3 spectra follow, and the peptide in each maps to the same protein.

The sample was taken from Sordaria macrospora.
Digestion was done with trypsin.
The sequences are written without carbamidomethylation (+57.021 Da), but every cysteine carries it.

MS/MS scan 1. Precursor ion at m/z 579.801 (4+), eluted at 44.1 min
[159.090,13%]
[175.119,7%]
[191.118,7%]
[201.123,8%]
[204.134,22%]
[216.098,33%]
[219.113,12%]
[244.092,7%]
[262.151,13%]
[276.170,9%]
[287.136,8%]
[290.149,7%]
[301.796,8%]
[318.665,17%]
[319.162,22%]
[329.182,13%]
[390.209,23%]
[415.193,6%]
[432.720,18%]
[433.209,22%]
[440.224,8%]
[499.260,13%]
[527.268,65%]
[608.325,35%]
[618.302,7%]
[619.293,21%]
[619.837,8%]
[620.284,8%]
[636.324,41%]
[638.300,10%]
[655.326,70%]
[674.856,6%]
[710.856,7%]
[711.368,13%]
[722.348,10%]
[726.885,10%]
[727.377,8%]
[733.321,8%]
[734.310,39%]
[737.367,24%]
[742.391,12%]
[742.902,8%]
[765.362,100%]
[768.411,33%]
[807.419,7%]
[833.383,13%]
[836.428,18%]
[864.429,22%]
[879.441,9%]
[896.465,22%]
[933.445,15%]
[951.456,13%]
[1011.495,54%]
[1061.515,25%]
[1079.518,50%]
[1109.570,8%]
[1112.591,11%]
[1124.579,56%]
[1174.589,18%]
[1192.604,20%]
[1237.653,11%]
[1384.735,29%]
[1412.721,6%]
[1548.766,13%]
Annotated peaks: y1 = 175.119 | y2 = 262.151 | y3 = 390.209 | y4 = 527.268 | y5 = 655.326 | y5+++ = 219.113 | y6 = 768.411 | y7 = 896.465 | y8 = 1011.495 | y9 = 1124.579 | y10 = 1237.653 | y12++ = 726.885 | b4 = 499.260 | b5 = 636.324 | b5++ = 318.665 | b6 = 765.362 | b7 = 864.429 | b7++ = 432.720 | b8 = 951.456 | b9 = 1079.518 | b10 = 1192.604 | b12++ = 710.856 | b13 = 1548.766 | y5-NH3 = 638.300 | y5-H2O++ = 319.162 | y7-NH3 = 879.441 | y7-NH3++ = 440.224 | y11-NH3++ = 674.856 | b5-H2O = 618.302 | b5-NH3 = 619.293 | b8-H2O = 933.445 | b9-H2O = 1061.515 | b10-H2O = 1174.589 | a5 = 608.325 | a6 = 737.367 | int(SQ) = 216.098 | int(DQ) = 244.092 | int(SQL) = 329.182
Top hit: LNRDHEVSQLLDQIQHQSR, probability 0.99

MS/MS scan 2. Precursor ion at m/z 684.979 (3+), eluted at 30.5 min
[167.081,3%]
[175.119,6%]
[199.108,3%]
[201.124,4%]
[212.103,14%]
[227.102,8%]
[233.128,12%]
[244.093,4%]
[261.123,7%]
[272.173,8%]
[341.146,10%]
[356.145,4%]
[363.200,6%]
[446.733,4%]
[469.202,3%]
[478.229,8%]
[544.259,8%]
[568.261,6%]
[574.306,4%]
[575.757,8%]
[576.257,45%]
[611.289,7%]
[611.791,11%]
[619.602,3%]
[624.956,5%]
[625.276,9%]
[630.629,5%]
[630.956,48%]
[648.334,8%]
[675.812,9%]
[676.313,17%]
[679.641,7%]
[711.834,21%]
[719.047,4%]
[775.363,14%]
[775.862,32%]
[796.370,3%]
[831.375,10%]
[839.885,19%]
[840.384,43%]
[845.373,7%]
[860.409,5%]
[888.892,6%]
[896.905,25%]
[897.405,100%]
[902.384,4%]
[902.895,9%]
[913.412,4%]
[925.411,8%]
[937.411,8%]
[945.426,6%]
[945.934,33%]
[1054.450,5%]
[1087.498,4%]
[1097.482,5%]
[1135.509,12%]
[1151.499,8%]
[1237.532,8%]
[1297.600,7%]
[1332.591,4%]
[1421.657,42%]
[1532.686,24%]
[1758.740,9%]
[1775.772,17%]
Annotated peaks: y1 = 175.119 | y2 = 272.173 | y9++ = 611.289 | y10++ = 675.812 | y11 = 1421.657 | y12++ = 775.363 | y13++ = 839.885 | y14++ = 896.905 | y15++ = 945.426 | b2 = 261.123 | y4-NH3 = 574.306 | y10-H2O = 1332.591 | y12-NH3 = 1532.686 | y13-NH3++ = 831.375 | y14-NH3 = 1775.772 | a2 = 233.128 | int(PNE) = 341.146 | int(PNEQ) = 469.202
Top hit: YPNEQAENSENWYRPR, probability 0.99
Another precursor seems to contribute: MSPEEM[Oxidation]GIDTSR, charge 2, m/z 684.79; its peaks: y3 = 363.200 | y4 = 478.229 | y6 = 648.334 | y11 = 1237.532

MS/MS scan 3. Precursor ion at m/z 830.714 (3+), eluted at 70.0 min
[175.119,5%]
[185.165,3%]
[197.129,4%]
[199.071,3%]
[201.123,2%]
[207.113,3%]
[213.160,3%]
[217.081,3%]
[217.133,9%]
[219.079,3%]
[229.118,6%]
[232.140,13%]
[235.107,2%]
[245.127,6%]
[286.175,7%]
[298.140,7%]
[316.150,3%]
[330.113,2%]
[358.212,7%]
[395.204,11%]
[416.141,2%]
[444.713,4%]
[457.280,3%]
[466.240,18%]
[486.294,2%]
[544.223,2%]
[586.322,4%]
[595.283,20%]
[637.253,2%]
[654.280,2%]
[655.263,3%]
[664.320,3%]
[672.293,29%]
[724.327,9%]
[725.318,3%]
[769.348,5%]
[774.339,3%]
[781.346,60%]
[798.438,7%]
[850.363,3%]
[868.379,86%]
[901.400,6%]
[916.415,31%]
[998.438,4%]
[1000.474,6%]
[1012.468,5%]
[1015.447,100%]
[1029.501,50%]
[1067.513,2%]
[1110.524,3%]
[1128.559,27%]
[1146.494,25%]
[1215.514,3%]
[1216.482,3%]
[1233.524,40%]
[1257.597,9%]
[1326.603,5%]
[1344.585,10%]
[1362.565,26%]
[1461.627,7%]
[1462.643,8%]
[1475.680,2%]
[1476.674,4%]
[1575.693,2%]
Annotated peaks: y1 = 175.119 | y2 = 232.140 | y3 = 395.204 | y4 = 466.240 | y5 = 595.283 | y6 = 724.327 | y7 = 781.346 | y8 = 868.379 | y9 = 1015.447 | y10 = 1146.494 | y11 = 1233.524 | y12 = 1362.565 | y13 = 1461.627 | b6 = 672.293 | b7 = 769.348 | b8 = 916.415 | b9 = 1029.501 | b10 = 1128.559 | b13 = 1475.680 | y8-H2O = 850.363 | y11-H2O = 1215.514 | y11-NH3 = 1216.482 | y16-NH3++ = 901.400 | b6-H2O = 654.280 | b6-NH3 = 655.263 | b9-NH3 = 1012.468 | int(LV-CO) = 185.165 | int(ES-H2O) = 199.071 | int(VE-CO) = 201.123 | int(FS-CO) = 207.113 | int(LV) = 213.160 | int(ES) = 217.081 | int(PF-CO) = 217.133 | int(SM) = 219.079 | int(VE) = 229.118 | int(FS) = 235.107 | int(PF) = 245.127 | int(VES-H2O) = 298.140 | int(VES) = 316.150 | int(PFL) = 358.212 | int(QGDD) = 416.141 | int(PFLV) = 457.280 | int(PFLVE) = 586.322
Top hit: KQGDDQPFLVESMFSGEEAYGR, probability 0.99

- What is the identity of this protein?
  Matrin-type domain-containing protein (SMACR_03936, A0A8S9A477).

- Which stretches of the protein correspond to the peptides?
  LNRDHEVSQLLDQIQHQSR (35-53), YPNEQAENSENWYRPR (96-111), KQGDDQPFLVESMFSGEEAYGR (112-133).

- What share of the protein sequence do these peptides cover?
  57 of 501 residues, which is 11%.